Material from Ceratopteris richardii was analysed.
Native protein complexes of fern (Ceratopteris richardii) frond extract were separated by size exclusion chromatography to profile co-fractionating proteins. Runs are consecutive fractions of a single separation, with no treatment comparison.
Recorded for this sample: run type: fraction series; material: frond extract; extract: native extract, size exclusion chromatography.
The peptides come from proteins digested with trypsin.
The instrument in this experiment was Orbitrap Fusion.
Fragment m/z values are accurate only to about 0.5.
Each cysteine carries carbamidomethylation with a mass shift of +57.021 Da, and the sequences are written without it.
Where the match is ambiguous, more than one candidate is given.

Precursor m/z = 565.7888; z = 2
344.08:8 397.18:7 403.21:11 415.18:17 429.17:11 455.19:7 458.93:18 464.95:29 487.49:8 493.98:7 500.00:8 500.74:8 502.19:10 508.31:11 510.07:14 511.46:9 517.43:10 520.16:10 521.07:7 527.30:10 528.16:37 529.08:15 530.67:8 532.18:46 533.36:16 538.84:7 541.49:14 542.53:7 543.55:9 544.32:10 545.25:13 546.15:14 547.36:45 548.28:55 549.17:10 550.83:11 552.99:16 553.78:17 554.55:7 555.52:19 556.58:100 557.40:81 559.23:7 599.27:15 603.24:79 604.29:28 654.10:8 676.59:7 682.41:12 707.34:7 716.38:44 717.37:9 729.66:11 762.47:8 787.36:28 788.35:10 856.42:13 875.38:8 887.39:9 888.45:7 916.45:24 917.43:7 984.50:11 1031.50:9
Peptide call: VDEALAEQGAK
Chance of being right: 99%
Monoisotopic mass: 1129.5615 Da | Precursor error: +1.4 ppm | Matched intensity: 49% | Protein match: NADPH--cytochrome P450 reductase (KP509_14G071500, A0A8T2T936) | Residues: 186-196 | Species: Ceratopteris richardii | Neutral mass: 1129.563 Da | Order not fixed by the main ion series: G9-A10
Peak assignments: 344.08 b3 | 397.18 b4-H2O | 403.21 y4 | 415.18 b4 | 458.93 y9²⁺ | 528.16 b5 | 529.08 b5+i | 532.18 y5 | 533.36 y5+i | 556.58 p-H2O²⁺ | 599.27 b6 | 603.24 y6 | 604.29 y6+i | 716.38 y7 | 717.37 y7+i | 787.36 y8 | 788.35 y8+i | 856.42 b8 | 916.45 y9 | 917.43 y9+i | 984.50 b10 | 1031.50 y10